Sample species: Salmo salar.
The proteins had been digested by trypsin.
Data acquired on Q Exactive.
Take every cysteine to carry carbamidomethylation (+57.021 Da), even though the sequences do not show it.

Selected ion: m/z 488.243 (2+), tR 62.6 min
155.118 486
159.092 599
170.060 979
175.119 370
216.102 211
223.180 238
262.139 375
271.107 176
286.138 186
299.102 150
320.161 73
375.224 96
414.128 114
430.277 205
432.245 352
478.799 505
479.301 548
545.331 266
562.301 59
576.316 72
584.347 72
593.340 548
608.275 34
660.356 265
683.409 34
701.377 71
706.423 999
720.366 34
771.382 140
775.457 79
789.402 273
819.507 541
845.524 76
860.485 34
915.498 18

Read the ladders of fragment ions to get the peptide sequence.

With a charge of 2+, the precursor at m/z 488.243 amounts to 974.471 Da as a neutral molecule.

Series: y; read from: C-terminus; start: water plus a proton (19.018):
y2 262.139: +243.121 = a gap (could be D + K, or R + S, in either order)
y3 375.224: +113.085 = L/I
y4 432.245: +57.021 = G
y5 545.331: +113.086 = L/I
y6 660.356: +115.025 = D
y7 789.402: +129.046 = E
Whole peptide (MH+) minus the last y ion: 186.08 = W

Combined: WEDLGL(243.121 Da). These steps give only the mass of each gap. Mass does not tell L from I, so L stands for either.

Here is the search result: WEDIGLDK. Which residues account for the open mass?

- DK: calculated 243.122, observed 243.121
Its calculated mass is 974.471 Da, and the precursor gives 974.471.

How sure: secure, 99%
Peak annotations: {"159.092": "imm W", "262.139": "y2", "286.138": "DIG internal", "375.224": "y3", "432.245": "y4", "545.331": "y5", "660.356": "y6", "771.382": "y7-H2O", "789.402": "y7"}